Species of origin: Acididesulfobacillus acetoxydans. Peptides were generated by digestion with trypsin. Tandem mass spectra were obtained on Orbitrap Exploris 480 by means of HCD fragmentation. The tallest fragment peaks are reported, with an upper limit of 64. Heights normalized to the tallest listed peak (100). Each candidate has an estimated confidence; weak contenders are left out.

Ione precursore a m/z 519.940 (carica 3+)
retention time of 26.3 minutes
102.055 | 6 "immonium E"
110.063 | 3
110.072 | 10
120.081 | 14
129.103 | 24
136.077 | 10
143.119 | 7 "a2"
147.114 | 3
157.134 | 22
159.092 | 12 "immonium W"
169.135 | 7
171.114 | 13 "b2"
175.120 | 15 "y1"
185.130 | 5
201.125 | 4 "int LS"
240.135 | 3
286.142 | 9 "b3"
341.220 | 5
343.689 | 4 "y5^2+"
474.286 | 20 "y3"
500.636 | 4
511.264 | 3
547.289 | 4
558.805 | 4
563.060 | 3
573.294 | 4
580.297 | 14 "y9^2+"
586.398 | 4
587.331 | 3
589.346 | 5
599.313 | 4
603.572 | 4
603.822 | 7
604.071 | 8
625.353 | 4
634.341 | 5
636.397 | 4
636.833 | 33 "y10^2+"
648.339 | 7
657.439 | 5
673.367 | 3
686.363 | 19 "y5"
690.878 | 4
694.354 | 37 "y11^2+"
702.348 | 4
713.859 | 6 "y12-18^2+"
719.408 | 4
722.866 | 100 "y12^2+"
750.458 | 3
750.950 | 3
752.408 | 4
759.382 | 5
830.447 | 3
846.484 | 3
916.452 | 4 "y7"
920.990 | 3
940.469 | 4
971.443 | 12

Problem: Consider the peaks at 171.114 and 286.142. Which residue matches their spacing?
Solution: They sit 115.028 apart, and that matches aspartate (D) (residue mass 115.027).

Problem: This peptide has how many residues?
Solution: The peptide is 13 residues long.

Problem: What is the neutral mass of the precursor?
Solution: 1556.798 Da, found by subtracting 1.00728 from the m/z and multiplying the difference by 3.

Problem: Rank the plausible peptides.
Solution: LGDLSRTEPDWLR - confident

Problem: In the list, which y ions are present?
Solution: y1, y3, y5, y7, y9, y10, y11 and y12.

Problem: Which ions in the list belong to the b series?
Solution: b2 and b3.